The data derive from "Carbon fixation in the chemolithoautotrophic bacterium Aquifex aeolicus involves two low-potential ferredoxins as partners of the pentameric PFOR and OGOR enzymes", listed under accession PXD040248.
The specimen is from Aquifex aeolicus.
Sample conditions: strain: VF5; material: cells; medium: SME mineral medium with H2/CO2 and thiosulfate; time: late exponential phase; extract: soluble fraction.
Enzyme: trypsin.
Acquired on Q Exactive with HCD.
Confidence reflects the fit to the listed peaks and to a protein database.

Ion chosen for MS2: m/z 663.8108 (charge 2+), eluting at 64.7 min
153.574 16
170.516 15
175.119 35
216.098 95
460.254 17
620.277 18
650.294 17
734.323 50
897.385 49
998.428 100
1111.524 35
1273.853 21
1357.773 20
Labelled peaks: y1 = 175.119, y3 = 460.254, y4 = 620.277, y5 = 734.323, y6 = 897.385, y7 = 998.428, y8 = 1111.524, b2 = 216.098
Best match: TNITYNC(cam)LD(cam)R
Reliability: 75%
Other possibilities: other (confidence 25%)